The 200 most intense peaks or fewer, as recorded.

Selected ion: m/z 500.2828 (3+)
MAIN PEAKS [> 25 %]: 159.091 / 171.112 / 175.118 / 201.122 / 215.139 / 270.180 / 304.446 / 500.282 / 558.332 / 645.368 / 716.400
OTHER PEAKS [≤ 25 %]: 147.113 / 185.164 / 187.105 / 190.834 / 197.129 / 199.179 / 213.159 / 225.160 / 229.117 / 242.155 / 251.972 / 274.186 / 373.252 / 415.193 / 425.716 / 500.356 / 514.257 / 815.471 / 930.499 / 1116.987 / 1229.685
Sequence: AVVLWDVASGQVVR
Estimated probability: 99%
Chemical formula: C68H111N19O19
Mass error: -2.5 ppm
Share of listed intensity explained: 62%
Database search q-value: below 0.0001
Taxon: Homo sapiens
Precursor neutral mass: 1497.827 Da
Fragment annotation:
175.118  y1 +R
274.186  y2 +V
373.252  y3 +V
558.332  y5 +GQ
645.368  y6 +S
716.400  y7 +A
815.471  y8 +V
930.499  y9 +D
171.112  b2 +AV
270.180  b3 +V
500.282  precursor^3
185.164  int. VL-CO
213.159  int. VL
415.193  int. LWD
159.091  immonium W

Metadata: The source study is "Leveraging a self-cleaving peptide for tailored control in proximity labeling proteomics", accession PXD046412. The sample material stems from Homo sapiens. Sample details: material: cells; extract: streptavidin pull-down of biotinylated proteins. Digestion of the proteins employed trypsin. Mass spectrometer: Q Exactive HF. These are deconvoluted peaks, so an ion of higher charge, the precursor included, can appear at its 1+ m/z.